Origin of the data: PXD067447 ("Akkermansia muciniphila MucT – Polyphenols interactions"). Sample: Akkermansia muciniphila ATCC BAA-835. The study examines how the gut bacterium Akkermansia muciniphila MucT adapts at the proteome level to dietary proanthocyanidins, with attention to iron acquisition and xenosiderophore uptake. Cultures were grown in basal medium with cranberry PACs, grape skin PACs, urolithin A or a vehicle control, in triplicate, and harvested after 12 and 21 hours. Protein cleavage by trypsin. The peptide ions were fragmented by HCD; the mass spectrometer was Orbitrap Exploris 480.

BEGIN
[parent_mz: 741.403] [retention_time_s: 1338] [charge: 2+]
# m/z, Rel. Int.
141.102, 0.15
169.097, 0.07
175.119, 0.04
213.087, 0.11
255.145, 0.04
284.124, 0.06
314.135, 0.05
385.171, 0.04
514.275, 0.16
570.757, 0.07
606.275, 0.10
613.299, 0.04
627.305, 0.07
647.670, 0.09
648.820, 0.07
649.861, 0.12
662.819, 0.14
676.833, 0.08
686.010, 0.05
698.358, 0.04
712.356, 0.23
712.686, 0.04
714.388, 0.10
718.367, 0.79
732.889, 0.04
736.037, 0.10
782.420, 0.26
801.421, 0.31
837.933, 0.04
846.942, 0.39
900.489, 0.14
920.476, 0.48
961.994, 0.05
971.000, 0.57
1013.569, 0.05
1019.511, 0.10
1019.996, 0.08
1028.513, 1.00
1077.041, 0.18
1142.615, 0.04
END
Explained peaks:
y(1) +R: 175.119
precursor-NH3^2: 732.889
Shortlist:
1. VAAWIQDRVGPNR (60%)
Probable second peptide in the scan: APDTFEQHRELVSSIGNAPR, 3+, precursor 742.04. Ions: b(2) 169.097, b(3) 284.124, b(4) 385.171, y(5) 514.275, y(7) 714.388, y(8) 801.421, y(9) 900.489, y(10) 1013.569, y(11) 1142.615